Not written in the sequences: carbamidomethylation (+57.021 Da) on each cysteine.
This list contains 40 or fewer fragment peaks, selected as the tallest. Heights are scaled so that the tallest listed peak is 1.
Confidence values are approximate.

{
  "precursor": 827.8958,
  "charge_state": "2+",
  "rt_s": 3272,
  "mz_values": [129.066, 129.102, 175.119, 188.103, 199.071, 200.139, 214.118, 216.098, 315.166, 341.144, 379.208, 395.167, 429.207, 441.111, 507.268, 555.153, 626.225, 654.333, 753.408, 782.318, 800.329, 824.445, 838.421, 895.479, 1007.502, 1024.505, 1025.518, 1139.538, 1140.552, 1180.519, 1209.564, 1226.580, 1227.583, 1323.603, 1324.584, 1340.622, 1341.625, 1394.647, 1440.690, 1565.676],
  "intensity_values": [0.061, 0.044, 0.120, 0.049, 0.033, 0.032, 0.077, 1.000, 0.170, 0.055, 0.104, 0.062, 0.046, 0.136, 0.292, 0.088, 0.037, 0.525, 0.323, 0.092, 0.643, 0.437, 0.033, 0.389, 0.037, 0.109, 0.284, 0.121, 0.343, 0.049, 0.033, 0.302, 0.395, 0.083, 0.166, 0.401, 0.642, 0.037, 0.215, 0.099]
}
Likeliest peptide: TNVNSDEAAVFGAGFR 0.99
Modifications: none | Monoisotopic mass: 1653.7747 Da | Precursor mass error: +1.4 ppm | Explained intensity: 70% | Cleavages seen: 12 of 15 | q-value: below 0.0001 | Precursor neutral mass: 1653.777 Da
Fragment assignments: {"175.12": "y1", "379.21": "y3", "507.27": "y5", "654.33": "y6", "753.41": "y7", "824.45": "y8", "895.48": "y9", "1024.51": "y10", "1139.54": "y11", "1226.58": "y12", "1340.62": "y13", "216.10": "b2", "315.17": "b3", "429.21": "b4", "1007.50": "y10-NH3", "1209.56": "y12-NH3", "1323.60": "y13-NH3", "199.07": "b2-NH3", "188.10": "a2", "129.07": "internal GA", "214.12": "internal NV", "1227.58": "y12 M+1", "1341.63": "y13 M+1"}

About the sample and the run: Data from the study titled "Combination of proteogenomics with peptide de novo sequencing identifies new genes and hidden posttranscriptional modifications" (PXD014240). The sample analysed here came from Sordaria macrospora. The digest was prepared with trypsin.